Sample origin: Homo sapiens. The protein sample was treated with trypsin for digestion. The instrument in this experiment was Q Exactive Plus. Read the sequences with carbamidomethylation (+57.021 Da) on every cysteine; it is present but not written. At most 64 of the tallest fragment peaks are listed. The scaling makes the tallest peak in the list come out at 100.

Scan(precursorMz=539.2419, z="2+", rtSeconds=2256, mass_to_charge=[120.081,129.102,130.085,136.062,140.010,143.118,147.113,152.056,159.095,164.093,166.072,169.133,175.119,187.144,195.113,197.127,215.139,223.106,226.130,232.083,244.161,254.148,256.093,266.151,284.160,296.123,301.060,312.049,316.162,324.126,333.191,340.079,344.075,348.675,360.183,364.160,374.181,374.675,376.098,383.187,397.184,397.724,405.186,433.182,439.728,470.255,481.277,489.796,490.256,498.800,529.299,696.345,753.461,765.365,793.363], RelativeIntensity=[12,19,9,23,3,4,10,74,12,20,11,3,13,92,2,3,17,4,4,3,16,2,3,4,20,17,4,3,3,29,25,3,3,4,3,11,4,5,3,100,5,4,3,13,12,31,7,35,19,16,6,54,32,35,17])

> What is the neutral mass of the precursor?
Result 1076.469 Da; calc: (m/z − 1.00728) × 2.

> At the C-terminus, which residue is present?
Lysine (K).

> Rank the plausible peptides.
TLS[Phospho]PEHWK, probability 99%

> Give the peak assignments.
129.102: y1-H2O; 130.085: y1-NH3; 147.113: y1; 187.144: a2; 197.127: b2-H2O; 215.139: b2; 284.160: b3-H3PO4; 316.162: y2-NH3; 333.191: y2; 348.675: y5²⁺; 364.160: int. PEH; 383.187: y6-H3PO4²⁺; 439.728: y7-H3PO4²⁺; 470.255: y3; 490.256: prec-H3PO4²⁺; 696.345: y5; 765.365: y6-H3PO4